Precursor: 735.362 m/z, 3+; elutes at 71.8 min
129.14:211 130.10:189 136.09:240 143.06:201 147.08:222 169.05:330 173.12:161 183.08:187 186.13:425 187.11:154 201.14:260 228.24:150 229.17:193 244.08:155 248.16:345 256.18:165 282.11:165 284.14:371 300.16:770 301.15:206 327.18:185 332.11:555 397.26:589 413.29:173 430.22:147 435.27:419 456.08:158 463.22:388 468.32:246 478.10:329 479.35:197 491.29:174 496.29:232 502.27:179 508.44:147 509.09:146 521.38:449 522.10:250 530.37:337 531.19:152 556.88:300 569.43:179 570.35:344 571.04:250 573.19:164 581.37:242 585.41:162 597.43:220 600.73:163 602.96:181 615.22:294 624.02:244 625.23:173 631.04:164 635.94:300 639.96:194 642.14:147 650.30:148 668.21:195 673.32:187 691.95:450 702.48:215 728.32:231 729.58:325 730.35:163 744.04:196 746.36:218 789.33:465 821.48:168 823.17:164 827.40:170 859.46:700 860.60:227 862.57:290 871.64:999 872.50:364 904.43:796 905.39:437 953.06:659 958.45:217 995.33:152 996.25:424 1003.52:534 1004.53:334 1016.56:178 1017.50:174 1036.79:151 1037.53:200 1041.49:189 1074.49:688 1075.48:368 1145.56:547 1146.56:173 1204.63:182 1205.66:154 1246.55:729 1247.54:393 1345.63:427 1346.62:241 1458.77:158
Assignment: MPAYPWLVTAAVDSSHTETK
Certainty: 99%
Modified residues: none; Monoisotopic mass: 2203.0620 Da; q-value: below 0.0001; Observed mass: 2203.064 Da; Order taken from the database: S15-H16, T17-E18
Peaks accounted for: y1 (147.08); y2 (248.16); y4 (478.10); y6 (702.48); y7 (789.33); y8 (904.43); y9 (1003.52); y9^2+ (502.27); y10 (1074.49); y11 (1145.56); y11^2+ (573.19); y12 (1246.55); y12^2+ (624.02); y13 (1345.63); y13^2+ (673.32); y14 (1458.77); y15^2+ (823.17); y16^2+ (871.64); y17^2+ (953.06); y17^3+ (635.94); y19^3+ (691.95); b2 (229.17); b3 (300.16); b4 (463.22); b6 (746.36); b7 (859.46); b8 (958.45); y1-H2O (129.14); y16-H2O^2+ (862.57); b3-H2O (282.11); b6-H2O (728.32); b9-H2O (1041.49); b10-H2O^2+ (556.88); a2 (201.14); precursor-H2O^3+ (729.58); immonium Y (136.09); b7 isotope (860.60); y8 isotope (905.39); y9 isotope (1004.53); y10 isotope (1075.48); y11 isotope (1146.56); y12 isotope (1247.54); y13 isotope (1346.62)

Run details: Protein cleavage by trypsin. Fragmentation was carried out by HCD, with Orbitrap Fusion as the instrument. Fragment tolerance: 0.5 m/z.